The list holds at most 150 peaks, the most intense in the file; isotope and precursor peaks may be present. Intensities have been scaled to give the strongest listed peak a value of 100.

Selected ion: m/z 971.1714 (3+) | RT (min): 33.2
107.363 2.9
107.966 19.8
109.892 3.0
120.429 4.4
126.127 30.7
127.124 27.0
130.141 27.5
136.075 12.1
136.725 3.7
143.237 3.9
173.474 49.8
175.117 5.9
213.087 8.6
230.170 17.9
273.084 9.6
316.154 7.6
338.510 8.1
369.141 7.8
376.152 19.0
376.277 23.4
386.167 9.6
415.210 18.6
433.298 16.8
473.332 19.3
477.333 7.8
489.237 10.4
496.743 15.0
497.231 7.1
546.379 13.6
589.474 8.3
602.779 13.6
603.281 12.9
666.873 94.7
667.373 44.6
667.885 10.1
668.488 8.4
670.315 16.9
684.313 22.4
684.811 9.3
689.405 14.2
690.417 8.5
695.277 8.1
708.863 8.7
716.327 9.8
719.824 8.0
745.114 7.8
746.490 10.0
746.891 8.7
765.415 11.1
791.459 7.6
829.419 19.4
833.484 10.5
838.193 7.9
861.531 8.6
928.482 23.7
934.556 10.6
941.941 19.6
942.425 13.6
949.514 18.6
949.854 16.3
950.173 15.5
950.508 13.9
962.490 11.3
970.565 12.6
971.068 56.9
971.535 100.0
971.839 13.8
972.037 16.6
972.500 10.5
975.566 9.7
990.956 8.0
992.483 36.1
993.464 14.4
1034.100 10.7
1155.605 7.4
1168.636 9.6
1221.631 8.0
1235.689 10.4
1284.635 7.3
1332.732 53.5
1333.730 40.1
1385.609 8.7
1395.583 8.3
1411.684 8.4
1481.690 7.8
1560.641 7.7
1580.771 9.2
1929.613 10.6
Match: (tmt)-M(ox)DSHLYPDYLVPPNYDSLLGK(tmt)
Probability: 0.99
Mods: a TMT 6/10/11-plex tag on the N-terminus, oxidation on M1 and a TMT 6/10/11-plex tag on K21 | Formula: C128[13C]8H205N27[15N]2O39S | Theoretical neutral mass: 2910.4879 Da | Precursor mass error: +1.5 ppm | Share of listed intensity explained: 46% | Taxon: Chlamydomonas reinhardtii | Order taken from the database: M1-H4, P7-D8, L10-V11, P13-Y15, S17-L18
Fragment annotation:
| m/z | ion |
|---|---|
| 126.127 | reporter ion |
| 127.124 | reporter ion |
| 130.141 | reporter ion |
| 136.075 | Y immonium |
| 230.170 | cleaved tag |
| 316.154 | internal-DSL |
| 376.152 | internal-YPD |
| 376.277 | y1 |
| 415.210 | b5^2 |
| 433.298 | y2 |
| 489.237 | internal-LYPD |
| 496.743 | b6^2 |
| 546.379 | y3 |
| 602.779 | b8^2 |
| 603.281 | b8^2 iso1 |
| 666.873 | y10^2 |
| 667.373 | y10^2 iso1 |
| 684.313 | b9^2 |
| 684.811 | b9^2 iso1 |
| 716.327 | b4 |
| 746.490 | y5 |
| 765.415 | b5-CH4SO |
| 829.419 | b5 |
| 861.531 | y6 |
| 928.482 | b6-CH4SO |
| 992.483 | b6 |
| 1235.689 | y9 |
| 1332.732 | y10 |
| 1333.730 | y10 iso1 |

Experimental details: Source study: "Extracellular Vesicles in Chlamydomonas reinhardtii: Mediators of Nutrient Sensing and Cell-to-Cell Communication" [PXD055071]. Organism of origin: Chlamydomonas reinhardtii. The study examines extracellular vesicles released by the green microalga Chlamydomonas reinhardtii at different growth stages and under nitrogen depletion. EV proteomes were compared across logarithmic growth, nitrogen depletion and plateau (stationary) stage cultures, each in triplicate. Recorded for this sample: material: extracellular vesicles from culture medium. The digesting enzyme was trypsin. Recorded with HCD fragmentation (instrument: Orbitrap Fusion).